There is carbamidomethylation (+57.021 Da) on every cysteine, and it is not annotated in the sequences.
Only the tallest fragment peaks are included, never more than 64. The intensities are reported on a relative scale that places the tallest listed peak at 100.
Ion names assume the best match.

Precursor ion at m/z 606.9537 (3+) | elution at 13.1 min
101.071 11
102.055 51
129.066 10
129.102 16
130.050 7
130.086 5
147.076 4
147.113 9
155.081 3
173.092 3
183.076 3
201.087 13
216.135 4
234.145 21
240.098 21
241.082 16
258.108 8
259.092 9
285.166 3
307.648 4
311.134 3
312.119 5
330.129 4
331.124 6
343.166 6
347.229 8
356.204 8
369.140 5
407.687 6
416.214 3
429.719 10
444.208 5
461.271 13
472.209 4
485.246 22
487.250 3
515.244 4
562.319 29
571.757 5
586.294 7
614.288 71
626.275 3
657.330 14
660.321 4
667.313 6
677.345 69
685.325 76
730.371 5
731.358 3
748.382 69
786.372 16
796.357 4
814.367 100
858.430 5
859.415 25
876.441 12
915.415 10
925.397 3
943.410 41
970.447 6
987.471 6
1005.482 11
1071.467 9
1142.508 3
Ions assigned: 147.113 y1 +K | 234.145 y2 +S | 347.229 y3 +L | 461.271 y4 +N | 562.319 y5 +T | 677.345 y6 +N(deam) | 748.382 y7 +A | 876.441 y8 +Q | 1005.482 y9 +E | 285.166 b2 +RQ | 356.204 b3 +A | 485.246 b4 +E | 614.288 b5 +E | 307.648 b5++ | 685.325 b6 +A | 343.166 b6++ | 814.367 b7 +E | 407.687 b7++ | 943.410 b8 +E | 472.209 b8++ | 1071.467 b9 +Q | 1142.508 b10 +A | 571.757 b10++ | 129.102 y1-H2O | 130.086 y1-NH3 | 216.135 y2-H2O | 660.321 y6-NH3 | 730.371 y7-H2O | 731.358 y7-NH3 | 858.430 y8-H2O | 859.415 y8-NH3 | 429.719 y8-H2O++ | 987.471 y9-H2O | 667.313 b6-H2O | 796.357 b7-H2O | 925.397 b8-H2O | 586.294 a5 | 657.330 a6 | 786.372 a7 | 915.415 a8 | 173.092 internal AE-CO | 183.076 internal AE-H2O | 201.087 internal AE | 240.098 internal EQ-H2O | 241.082 internal EE-H2O | 258.108 internal EQ | 259.092 internal EE | 312.119 internal AEE-H2O | 330.129 internal AEE | 331.124 internal N(deam)TN | 416.214 internal TNLS | 444.208 internal N(deam)TNL | 101.071 immonium Q | 102.055 immonium E
Likeliest peptide: RQAEEAEEQAN(deam)TNLSK, probability 0.98
Formula: C72H119N23O32 | Neutral mass: 1817.839 Da | Order taken from the database: R1-Q2

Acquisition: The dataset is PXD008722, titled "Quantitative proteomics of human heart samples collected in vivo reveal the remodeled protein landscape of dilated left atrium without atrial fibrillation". Sample species: Homo sapiens. Recorded for this sample: material: right atrium biopsy; clinical group: mitral valve regurgitation; fraction: 4. Peptides were produced with trypsin as the protease. Peptides were fragmented with HCD and the spectra were recorded on Q Exactive.